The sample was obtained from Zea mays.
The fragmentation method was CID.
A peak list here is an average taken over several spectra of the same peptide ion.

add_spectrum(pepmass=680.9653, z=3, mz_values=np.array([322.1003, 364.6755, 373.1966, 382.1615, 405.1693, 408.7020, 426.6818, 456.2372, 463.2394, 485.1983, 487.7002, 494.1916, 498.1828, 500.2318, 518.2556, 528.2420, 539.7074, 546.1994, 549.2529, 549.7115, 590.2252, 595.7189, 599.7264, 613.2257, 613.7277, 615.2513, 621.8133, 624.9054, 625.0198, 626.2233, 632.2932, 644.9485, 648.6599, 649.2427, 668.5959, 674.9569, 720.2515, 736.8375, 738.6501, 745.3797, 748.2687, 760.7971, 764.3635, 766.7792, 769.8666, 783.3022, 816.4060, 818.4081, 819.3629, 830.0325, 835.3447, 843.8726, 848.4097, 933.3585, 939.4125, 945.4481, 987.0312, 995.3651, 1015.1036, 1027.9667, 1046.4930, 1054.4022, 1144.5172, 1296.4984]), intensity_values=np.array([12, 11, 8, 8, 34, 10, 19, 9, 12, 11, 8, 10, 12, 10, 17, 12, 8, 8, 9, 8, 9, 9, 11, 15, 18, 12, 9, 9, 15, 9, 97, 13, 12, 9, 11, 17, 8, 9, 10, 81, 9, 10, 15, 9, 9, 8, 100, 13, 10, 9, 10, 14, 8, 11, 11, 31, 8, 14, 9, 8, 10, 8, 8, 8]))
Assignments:
816.4060: y(7)
632.2932: y(5)
745.3797: y(6)
405.1693: y(3)
945.4481: y(8)
613.7277: b(10)++ isotope
518.2556: y(4)
674.9569: precursor-H2O+++
613.2257: b(10)++
995.3651: b(8)
498.1828: b(8)++
615.2513: y(5)-NH3
364.6755: y(6)-NH3++
408.7020: y(7)++
1046.4930: y(9)
500.2318: y(4)-H2O
835.3447: b(7)
456.2372: int LNLD
1296.4984: b(11)
373.1966: y(6)++
539.7074: b(9)-H2O++
783.3022: y(13)++
Peptide matches: {"FKEAEDDC[Carbamidomethyl]TEALNLDDR": "99%"}
Modifications: carbamidomethylation on C8; Formula: C83H129N23O35S; Explained intensity: 56%; Bond coverage: 9 of 16